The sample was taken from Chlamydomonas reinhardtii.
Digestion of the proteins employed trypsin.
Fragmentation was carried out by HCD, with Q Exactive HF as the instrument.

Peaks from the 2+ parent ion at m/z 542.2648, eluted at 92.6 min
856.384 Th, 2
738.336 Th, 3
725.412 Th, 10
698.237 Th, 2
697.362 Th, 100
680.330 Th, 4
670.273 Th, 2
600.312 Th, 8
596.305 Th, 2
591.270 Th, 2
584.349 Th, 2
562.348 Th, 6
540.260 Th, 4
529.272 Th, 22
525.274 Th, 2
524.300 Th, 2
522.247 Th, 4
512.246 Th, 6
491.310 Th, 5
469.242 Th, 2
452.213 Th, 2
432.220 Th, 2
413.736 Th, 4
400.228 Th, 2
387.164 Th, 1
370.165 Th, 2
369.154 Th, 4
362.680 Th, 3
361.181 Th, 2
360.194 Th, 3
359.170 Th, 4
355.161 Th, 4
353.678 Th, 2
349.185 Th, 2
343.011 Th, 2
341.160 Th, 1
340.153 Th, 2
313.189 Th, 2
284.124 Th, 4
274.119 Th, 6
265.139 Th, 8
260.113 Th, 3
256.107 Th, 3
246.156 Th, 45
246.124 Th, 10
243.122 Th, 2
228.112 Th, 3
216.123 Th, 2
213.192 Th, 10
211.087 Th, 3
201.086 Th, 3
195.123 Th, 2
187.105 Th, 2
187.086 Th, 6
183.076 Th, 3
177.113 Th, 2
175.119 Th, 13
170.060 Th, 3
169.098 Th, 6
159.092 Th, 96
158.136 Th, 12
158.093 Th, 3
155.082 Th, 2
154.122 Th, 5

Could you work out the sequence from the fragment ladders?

Precursor neutral mass is 1082.515 Da (m/z 542.2648, charge state 2+).

y ladder, read from the C-terminal end, beginning with water plus a proton (19.018):
y1 175.119: +156.101 = R
y2 246.156: +71.037 = A
y3 361.181: +115.025 = D
y4 432.220: +71.039 = A
y5 529.272: +97.052 = P
y6 600.312: +71.040 = A
y7 697.362: +97.050 = P
Last y ion to MH+: 386.16 = a stretch of undetermined residues

For the b series, read from the N-terminus and start from a proton (1.007):
b2 201.086: +200.079 = a gap that could be A + E, or C + P
b3 387.164: +186.078 = W

Combined: <200.079>WPAPADAR. These steps give only the mass of each gap.

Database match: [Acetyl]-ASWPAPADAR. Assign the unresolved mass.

200.079 Da is [Acetyl]-AS, whose residues add up to 200.080.
The whole peptide comes to 1082.515 Da, against 1082.515 measured.

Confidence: 0.99
Peak identities: {"697.362": "y7", "159.092": "immonium W", "246.156": "y2", "529.272": "y5", "175.119": "y1", "246.124": "int(SW-28)", "265.139": "y5^2", "600.312": "y6", "169.098": "int(PA)", "512.246": "y5-17", "274.119": "int(SW)", "369.154": "b3-18", "284.124": "int(PAD)", "359.170": "a3", "680.330": "y7-17", "355.161": "int(APAD)", "256.107": "int(SW-18)", "158.093": "y1-17", "201.086": "b2", "183.076": "b2-18", "349.185": "y7^2", "361.181": "y3", "452.213": "int(PAPAD)", "432.220": "y4", "387.164": "b3"}